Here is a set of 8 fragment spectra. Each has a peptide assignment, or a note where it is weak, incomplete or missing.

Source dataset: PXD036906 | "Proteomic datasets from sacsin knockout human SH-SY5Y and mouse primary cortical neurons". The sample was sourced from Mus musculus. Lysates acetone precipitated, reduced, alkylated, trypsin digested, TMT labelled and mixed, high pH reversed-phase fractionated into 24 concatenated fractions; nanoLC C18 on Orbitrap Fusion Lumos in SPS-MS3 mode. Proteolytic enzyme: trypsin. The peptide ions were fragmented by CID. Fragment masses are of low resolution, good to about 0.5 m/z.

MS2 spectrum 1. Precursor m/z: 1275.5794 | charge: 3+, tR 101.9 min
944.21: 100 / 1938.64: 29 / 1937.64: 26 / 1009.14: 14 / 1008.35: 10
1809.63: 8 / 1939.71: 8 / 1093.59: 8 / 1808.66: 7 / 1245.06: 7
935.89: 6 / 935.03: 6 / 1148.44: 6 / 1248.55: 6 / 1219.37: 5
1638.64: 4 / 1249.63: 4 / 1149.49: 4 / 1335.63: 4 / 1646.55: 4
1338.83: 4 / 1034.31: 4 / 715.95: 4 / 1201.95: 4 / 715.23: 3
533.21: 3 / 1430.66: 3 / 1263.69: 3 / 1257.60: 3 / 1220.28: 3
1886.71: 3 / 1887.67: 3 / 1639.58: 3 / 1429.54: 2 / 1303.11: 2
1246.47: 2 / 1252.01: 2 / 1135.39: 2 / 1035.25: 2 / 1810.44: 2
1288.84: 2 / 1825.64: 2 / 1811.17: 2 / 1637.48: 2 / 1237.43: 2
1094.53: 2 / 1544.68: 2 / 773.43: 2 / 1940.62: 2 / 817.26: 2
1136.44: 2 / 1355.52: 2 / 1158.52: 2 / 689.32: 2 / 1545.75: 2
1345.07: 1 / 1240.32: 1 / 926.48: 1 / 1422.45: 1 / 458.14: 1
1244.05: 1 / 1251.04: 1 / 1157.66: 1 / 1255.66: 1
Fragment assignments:
533.21 → y5+
1034.31 → y10+
1148.44 → y11+
1219.37 → y12+
1429.54 → y14+
715.23 → y14++
1886.71 → y19+
944.21 → y19++
1008.35 → y20++
1093.59 → y22++
1245.06 → y25++
1135.39 → b9+
1248.55 → b10+
1335.63 → b11+
1638.64 → b14+
1808.66 → b16+
1937.64 → b17+
1246.47 → b23++
1303.11 → b24++
1338.83 → b25++
1237.43 → b23-H2O++
1035.25 → y10+ iso1
1136.44 → b9+ iso1
1149.49 → y11+ iso1
1220.28 → y12+ iso1
1249.63 → b10+ iso1
1639.58 → b14+ iso1
1809.63 → b16+ iso1
1887.67 → y19+ iso1
1938.64 → b17+ iso1
Peptide call: [TMT6plex]-DGLSDSDSELSSSEGLEPGSTDPLANGC[Carbamidomethyl]QGVSEAAR with an M+1 precursor (80%); alternatively [TMT6plex]-DGLSDSDSELSSSEGLEPGSTDPLAN[Deamidated]GC[Carbamidomethyl]QGVSEAAR (10%)
The 1 Da shift has two readings: isotope or deamidation.

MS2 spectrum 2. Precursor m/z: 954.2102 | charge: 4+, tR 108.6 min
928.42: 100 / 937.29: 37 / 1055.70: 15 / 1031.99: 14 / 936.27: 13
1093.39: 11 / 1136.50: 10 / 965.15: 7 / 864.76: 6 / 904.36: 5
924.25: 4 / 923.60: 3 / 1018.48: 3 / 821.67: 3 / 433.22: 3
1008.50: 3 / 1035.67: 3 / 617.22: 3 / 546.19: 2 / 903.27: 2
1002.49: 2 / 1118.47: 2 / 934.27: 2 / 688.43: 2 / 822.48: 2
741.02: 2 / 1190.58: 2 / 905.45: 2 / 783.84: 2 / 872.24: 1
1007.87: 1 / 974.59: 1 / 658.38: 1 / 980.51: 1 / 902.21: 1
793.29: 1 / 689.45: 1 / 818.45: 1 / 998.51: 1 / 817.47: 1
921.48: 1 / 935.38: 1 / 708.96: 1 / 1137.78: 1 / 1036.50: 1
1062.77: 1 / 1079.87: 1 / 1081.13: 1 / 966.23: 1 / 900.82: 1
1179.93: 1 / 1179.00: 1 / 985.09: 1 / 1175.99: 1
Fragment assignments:
433.22 → y3+
546.19 → y4+
617.22 → y5+
904.36 → y8+
1118.47 → y10+
905.45 → y8+ iso1
Peptide call: [TMT6plex]-DIAEPH[Carbamidomethyl]IPC[Carbamidomethyl]LMPEYFEPQIEDVSEAALEER (25%); alternatively [TMT6plex]-DIAEPHIPC[Carbamidomethyl]LM[Carbamidomethyl]PEYFEPQIEDVSEAALEER (5%)
Too few site-determining ions to place the modification firmly.

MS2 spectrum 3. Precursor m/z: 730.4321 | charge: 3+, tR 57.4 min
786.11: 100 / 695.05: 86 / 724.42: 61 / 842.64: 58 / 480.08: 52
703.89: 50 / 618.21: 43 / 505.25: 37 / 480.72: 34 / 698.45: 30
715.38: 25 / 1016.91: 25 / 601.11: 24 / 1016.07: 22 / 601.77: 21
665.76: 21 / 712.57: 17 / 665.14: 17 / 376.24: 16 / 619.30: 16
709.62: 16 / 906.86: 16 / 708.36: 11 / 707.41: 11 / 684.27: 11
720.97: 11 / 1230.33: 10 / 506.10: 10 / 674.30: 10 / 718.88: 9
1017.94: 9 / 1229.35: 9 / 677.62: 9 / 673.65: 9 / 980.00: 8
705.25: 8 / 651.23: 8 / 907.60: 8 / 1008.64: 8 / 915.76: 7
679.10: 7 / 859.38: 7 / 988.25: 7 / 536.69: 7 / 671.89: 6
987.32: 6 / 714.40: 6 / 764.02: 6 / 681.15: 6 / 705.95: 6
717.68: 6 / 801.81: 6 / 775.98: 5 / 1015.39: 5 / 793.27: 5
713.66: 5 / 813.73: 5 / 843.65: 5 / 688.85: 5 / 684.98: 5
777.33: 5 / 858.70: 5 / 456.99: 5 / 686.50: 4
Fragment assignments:
376.24 → y1+
505.25 → y2+
618.21 → y3+
859.38 → y5+
915.76 → y11++
480.08 → b4++
601.77 → b6++
665.76 → b7++
786.11 → b9++
842.64 → b10++
714.40 → y4-NH3+
698.45 → b2-H2O+
724.42 → precursor-H2O+++
506.10 → y2+ iso1
619.30 → y3+ iso1
Peptide call: [TMT6plex]-EK[TMT6plex]QDLEQQLIEK[TMT6plex] with an M+1 precursor (99%)
Formula: C88[13C]12H169N20[15N]3O30; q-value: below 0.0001

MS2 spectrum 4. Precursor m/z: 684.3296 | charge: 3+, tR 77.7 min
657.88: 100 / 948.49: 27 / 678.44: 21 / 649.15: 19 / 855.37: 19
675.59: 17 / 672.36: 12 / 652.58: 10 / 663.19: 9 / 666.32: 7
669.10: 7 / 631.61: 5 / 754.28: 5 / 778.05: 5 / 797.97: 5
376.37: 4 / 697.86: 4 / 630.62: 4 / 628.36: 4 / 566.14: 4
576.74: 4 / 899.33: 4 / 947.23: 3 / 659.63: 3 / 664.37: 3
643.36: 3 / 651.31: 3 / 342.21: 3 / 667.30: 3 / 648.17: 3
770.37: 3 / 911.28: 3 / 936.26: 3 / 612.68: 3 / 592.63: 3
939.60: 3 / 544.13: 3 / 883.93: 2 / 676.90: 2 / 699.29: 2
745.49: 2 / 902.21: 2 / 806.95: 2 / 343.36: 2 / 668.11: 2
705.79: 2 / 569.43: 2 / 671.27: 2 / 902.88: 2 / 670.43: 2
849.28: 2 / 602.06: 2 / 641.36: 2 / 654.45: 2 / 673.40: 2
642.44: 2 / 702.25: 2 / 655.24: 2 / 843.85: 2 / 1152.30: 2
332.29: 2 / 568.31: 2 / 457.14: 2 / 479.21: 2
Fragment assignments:
566.14 → y5+
936.26 → y9+
1152.30 → y11+
576.74 → y11++
676.90 → y13++
699.29 → b5+
770.37 → b6+
899.33 → b7+
883.93 → b16++
948.49 → b17++
855.37 → b15++ or y17++
678.44 → precursor-H2O+++
Peptide call: [TMT6plex]-LPATSAESESAVISDGEH + a sodium ion in place of a proton (+21.982 Da) (site open) (90%)

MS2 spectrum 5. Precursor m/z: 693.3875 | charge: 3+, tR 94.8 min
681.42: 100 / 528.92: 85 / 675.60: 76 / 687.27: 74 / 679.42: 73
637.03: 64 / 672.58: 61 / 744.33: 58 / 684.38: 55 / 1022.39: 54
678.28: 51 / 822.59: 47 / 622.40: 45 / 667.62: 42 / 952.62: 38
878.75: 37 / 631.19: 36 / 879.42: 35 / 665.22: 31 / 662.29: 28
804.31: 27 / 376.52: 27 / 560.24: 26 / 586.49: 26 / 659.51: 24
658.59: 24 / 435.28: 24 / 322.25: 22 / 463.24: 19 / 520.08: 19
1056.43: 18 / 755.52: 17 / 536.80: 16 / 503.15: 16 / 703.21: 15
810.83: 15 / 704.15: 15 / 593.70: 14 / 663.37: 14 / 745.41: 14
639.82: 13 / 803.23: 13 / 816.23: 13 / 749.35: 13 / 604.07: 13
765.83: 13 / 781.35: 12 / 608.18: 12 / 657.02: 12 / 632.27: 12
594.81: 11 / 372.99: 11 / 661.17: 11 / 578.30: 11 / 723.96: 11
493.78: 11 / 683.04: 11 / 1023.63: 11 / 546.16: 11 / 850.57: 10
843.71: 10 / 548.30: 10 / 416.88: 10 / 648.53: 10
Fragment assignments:
322.25 → y2+
435.28 → y3+
548.30 → y4+
744.33 → y6+
1056.43 → y9+
528.92 → y9++
586.49 → y10++
665.22 → y12++
662.29 → b4+
749.35 → b5+
850.57 → b6+
1022.39 → b8+
560.24 → b9++
667.62 → b11++
822.59 → b14++
878.75 → b15++
952.62 → b16++
765.83 → b13++ or y14++
687.27 → precursor-H2O+++
663.37 → b4+ iso1
745.41 → y6+ iso1
Peptide call: [TMT6plex]-TFALSTGDPSQPVLLFR (99%)
Formula: C93[13C]4H153N22[15N]O27; Precursor mass error: -0.2 ppm; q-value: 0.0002

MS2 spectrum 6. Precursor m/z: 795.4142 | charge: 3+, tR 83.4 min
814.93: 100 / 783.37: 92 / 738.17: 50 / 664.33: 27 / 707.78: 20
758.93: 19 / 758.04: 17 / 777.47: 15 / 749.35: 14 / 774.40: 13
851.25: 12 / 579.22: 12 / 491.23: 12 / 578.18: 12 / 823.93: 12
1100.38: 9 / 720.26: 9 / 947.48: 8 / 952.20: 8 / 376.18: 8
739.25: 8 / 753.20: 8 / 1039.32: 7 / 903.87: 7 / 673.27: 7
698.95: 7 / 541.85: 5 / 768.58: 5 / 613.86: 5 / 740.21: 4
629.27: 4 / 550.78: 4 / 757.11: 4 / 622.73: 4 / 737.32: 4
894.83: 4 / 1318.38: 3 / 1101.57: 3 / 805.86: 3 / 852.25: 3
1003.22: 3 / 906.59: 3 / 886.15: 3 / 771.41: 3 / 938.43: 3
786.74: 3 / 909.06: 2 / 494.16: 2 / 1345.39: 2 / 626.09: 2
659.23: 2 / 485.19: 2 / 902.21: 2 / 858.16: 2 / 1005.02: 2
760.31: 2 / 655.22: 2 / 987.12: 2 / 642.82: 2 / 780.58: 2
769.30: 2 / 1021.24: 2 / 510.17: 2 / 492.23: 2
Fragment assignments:
376.18 → y1+
491.23 → y2+
578.18 → y3+
738.17 → y4+
851.25 → y5+
952.20 → y6+
1039.32 → y7+
642.82 → y10++
1100.38 → b8+
579.22 → b9++
622.73 → b10++
673.27 → b11++
823.93 → b14++
903.87 → b15++
947.48 → b16++
720.26 → y4-H2O+
664.33 → b11-H2O++
707.78 → b12-H2O++
492.23 → y2+ iso1
852.25 → y5+ iso1
1101.57 → b8+ iso1
Peptide call: [TMT6plex]-N[Deamidated]LEAVETLGSTSTIC[Carbamidomethyl]SDK[TMT6plex] (90%)
Formula: C94[13C]8H172N22[15N]2O38S; Precursor mass error: +0.6 ppm; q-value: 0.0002

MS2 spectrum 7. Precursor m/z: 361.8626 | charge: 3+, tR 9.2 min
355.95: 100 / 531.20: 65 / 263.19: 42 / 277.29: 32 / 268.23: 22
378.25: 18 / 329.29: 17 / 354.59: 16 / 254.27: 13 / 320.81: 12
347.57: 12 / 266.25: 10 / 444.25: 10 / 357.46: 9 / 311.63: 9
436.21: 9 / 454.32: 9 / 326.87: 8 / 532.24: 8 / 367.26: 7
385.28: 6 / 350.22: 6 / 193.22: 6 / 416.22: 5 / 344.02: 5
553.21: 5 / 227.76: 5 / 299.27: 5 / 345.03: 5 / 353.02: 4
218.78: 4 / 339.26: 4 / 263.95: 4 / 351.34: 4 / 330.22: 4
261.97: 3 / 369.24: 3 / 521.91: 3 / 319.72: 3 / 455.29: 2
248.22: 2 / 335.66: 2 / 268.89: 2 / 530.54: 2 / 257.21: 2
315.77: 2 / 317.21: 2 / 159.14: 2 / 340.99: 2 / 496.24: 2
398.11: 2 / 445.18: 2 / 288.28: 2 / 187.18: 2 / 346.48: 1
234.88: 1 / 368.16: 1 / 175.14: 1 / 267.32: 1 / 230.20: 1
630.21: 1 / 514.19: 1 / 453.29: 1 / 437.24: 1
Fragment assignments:
329.29 → y3+
444.25 → y4+
531.20 → y5+
266.25 → y5++
315.77 → y6++
367.26 → b1+
454.32 → b2+
277.29 → b3++
320.81 → b4++
378.25 → b5++
254.27 → y2-H2O+
436.21 → b2-H2O+
311.63 → b4-H2O++
339.26 → a1+
355.95 → precursor-H2O+++
368.16 → b1+ iso1
437.24 → b2-H2O+ iso1
445.18 → y4+ iso1
532.24 → y5+ iso1
Peptide call: [TMT6plex]-HSVSN[Deamidated]GPR (98%)
Formula: C42[13C]4H75N14[15N]O15; Precursor mass error: -1.1 ppm; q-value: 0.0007

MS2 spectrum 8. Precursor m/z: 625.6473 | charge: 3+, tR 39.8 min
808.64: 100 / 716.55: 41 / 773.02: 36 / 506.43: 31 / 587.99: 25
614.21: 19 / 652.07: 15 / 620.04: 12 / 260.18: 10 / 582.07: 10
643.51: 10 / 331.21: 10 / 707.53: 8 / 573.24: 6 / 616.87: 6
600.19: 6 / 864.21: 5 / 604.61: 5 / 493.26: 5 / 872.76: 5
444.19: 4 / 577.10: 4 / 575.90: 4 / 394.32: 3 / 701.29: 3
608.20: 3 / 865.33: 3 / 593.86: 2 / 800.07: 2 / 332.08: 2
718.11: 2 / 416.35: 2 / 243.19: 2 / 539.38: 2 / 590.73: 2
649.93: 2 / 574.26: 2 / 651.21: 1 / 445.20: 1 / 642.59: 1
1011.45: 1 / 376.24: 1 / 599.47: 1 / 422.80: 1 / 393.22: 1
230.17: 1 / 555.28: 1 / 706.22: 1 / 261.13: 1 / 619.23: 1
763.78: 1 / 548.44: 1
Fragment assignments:
506.43 → y7++
587.99 → y8++
652.07 → y9++
716.55 → y10++
773.02 → y11++
808.64 → y12++
872.76 → y13++
582.07 → y13+++
260.18 → b2+
331.21 → b3+
444.19 → b4+
573.24 → b5+
701.29 → b6+
864.21 → b7+
620.04 → precursor-H2O+++
445.20 → b4+ iso1
574.26 → b5+ iso1
865.33 → b7+ iso1
Peptide call: MQALEQYPAHENSK[TMT6plex] (99%)
Formula: C78[13C]4H128N21[15N]O26S; Precursor mass error: +0.3 ppm; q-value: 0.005